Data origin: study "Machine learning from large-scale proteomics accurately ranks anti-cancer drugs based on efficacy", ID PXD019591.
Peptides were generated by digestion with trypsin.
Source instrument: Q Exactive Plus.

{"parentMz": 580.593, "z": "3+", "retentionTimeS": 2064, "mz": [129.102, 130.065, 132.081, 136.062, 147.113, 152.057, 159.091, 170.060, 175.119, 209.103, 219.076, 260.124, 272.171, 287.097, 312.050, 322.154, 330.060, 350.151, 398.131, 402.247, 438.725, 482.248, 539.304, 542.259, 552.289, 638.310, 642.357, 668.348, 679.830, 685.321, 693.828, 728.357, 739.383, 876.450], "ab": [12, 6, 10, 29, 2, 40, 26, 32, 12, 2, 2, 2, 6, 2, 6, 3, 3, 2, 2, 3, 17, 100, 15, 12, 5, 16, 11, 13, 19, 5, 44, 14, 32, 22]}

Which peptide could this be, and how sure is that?
WPT[Phospho]GDNIHAEHQVR [0.99]

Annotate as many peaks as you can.
159.09: immonium W
175.12: y1
287.10: internal GDN
402.25: y3
438.73: y7++
539.30: y4
552.29: y9++
638.31: y11++
668.35: y5
679.83: y12-H3PO4++
728.36: y13-H3PO4++
739.38: y6
876.45: y7

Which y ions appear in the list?
y1, y3, y4, y5, y6, y7, y9 and y11.

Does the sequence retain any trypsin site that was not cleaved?
None were missed.

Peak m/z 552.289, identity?
The annotation at m/z 552.289 is y9++, which stands for the last 9 residues (NIHAEHQVR), charge 2+.